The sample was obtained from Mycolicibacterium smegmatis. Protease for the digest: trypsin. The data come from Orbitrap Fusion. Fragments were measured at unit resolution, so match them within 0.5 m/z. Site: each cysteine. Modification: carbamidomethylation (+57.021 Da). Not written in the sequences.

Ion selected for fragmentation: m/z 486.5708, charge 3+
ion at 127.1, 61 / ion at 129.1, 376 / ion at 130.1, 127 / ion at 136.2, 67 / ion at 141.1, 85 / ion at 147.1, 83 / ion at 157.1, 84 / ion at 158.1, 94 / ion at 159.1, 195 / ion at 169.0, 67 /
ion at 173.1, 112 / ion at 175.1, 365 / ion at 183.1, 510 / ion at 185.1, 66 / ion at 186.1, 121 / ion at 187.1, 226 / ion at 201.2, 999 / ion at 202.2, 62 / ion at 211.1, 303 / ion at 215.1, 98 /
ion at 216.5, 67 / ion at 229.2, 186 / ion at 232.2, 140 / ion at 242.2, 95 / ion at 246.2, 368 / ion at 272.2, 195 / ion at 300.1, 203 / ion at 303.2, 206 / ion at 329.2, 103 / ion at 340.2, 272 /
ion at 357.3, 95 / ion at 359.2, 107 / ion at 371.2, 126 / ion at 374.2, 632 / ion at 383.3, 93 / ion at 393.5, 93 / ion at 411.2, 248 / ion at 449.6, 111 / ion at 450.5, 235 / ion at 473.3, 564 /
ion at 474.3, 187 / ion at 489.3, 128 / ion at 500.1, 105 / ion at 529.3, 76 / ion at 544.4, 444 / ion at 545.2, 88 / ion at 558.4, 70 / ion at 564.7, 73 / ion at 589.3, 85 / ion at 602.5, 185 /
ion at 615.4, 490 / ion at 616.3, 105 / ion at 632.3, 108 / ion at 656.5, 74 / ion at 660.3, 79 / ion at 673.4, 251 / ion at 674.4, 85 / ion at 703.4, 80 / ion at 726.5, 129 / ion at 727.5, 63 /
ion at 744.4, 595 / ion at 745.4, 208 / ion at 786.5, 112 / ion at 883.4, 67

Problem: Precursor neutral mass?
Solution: First m/z − 1.00728, then × 3: 1456.691 Da.

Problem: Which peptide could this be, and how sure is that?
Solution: GADREPATADDLAR
ID confidence: confident, 99%

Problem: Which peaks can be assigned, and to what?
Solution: b2 at 129.1, y1-18 at 157.1, y1-17 at 158.1, y1 at 175.1, y2-17 at 229.2, y2 at 246.2, y3 at 359.2, b5 at 529.3, y5 at 589.3, y12-18^2+ at 656.5, y6 at 660.3

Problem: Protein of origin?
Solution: Amidohydrolase family protein (MSMEG_0883, A0QQU8), residues 167 to 180.

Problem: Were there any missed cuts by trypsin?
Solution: Uncut after R4; total 1.